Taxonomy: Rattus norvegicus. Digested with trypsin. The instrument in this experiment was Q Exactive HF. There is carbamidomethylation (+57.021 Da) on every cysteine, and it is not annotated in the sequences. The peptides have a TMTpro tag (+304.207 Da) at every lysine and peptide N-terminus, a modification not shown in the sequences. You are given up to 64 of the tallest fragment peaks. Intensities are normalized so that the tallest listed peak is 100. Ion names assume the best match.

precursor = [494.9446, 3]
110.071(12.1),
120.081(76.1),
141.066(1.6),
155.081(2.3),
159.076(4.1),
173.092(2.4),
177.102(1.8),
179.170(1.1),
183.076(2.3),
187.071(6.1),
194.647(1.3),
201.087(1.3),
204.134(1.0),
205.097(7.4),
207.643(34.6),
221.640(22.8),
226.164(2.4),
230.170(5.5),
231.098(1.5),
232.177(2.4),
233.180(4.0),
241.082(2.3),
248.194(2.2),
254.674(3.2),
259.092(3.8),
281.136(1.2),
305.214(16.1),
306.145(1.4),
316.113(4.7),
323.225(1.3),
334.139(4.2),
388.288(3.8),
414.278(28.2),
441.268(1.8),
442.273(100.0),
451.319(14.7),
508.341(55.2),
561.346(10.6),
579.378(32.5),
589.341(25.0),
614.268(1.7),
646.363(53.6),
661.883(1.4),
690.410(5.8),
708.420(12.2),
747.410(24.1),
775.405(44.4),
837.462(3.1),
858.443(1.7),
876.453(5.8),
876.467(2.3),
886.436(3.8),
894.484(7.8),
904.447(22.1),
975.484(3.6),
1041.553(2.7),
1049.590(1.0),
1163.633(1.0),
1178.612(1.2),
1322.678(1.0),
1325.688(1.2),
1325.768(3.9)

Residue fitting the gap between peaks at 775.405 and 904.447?
They sit 129.042 apart, and that matches glutamate (E) (residue mass 129.043).

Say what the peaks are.
451.319  y1 +K
226.164  y1 2+
508.341  y2 +G
254.674  y2 2+
579.378  y3 +A
708.420  y4 +E
837.462  y5 +E
894.484  y6 +G
1041.553  y7 +F
442.273  b1 +H
221.640  b1 2+
589.341  b2 +F
646.363  b3 +G
775.405  b4 +E
904.447  b5 +E
975.484  b6 +A
690.410  y4-H2O
876.467  y6-H2O
886.436  b5-H2O
414.278  a1
561.346  a2
747.410  a4
876.453  a5
159.076  internal-GE-CO
173.092  internal-EA-CO
177.102  internal-FG-CO
183.076  internal-EA-H2O
187.071  internal-GE
201.087  internal-EA
205.097  internal-FG
231.098  internal-EE-CO
241.082  internal-EE-H2O
259.092  internal-EE
316.113  internal-GEE
334.139  internal-FGE
110.071  Imm-H
120.081  Imm-F
305.214  cleaved tag

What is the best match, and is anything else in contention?
HFGEEAGK [confident]

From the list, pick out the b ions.
b1, b2, b3, b4, b5 and b6.

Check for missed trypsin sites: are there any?
The peptide contains none.

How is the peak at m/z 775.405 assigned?
Identity of m/z 775.405: b4 - the first 4 residues (HFGE), charge 1+.

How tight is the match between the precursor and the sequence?
Referenced to the computed m/z of 494.9447, the error is -0.3 ppm.